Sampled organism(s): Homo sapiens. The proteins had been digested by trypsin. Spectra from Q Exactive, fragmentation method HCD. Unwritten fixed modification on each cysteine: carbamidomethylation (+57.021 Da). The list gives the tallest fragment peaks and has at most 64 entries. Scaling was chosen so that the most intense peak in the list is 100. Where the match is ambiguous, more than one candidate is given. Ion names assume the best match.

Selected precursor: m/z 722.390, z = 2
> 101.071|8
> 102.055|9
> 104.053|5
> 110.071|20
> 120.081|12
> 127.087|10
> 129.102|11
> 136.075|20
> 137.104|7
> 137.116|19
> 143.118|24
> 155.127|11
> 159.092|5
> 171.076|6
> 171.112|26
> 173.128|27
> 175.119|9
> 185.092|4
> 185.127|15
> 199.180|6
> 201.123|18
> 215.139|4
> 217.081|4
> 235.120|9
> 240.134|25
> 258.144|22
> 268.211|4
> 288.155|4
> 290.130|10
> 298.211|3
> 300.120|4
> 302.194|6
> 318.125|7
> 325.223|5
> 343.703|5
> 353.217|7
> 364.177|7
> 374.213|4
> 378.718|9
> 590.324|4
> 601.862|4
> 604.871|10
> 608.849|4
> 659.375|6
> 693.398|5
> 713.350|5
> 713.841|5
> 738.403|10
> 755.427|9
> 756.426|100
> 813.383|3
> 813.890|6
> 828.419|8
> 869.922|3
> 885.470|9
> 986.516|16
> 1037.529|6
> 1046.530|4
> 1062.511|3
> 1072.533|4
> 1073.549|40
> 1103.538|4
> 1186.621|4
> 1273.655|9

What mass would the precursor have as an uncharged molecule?
1442.765 Da, from (m/z − 1.00728) × 2.

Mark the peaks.
185.127 y(1) +R[Label:13C(6)15N(4)], 298.211 y(2) +L, 659.375 y(5) +PTY, 756.426 y(6) +P, 378.718 y(6)^2, 885.470 y(7) +E, 986.516 y(8) +T, 1073.549 y(9) +S, 1186.621 y(10) +I, 1273.655 y(11) +S, 171.112 b(2) +AV, 258.144 b(3) +S, 240.134 b(3)-18, 353.217 b(4)-18, 143.118 a(2), 173.128 int. SI-28, 201.123 int. SI, 288.155 int. SIS, 102.055 imm. E, 136.075 imm. Y

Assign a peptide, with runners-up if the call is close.
AVSISTEPPTYLR[Label:13C(6)15N(4)] - 99%

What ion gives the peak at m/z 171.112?
That's b(2) at m/z 171.112, in other words the first 2 residues (AV), charge 1+.

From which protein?
SWI/SNF-related matrix-associated actin-dependent regulator of chromatin subfamily B member 1 (SMARCB1, Q12824), residues 109 to 121.

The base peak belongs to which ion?
The peak at m/z 756.426 belongs to y(6), i.e. the last 6 residues (PPTYLR), charge 1+.

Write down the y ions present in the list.
y1, y2, y5, y6, y7, y8, y9, y10 and y11.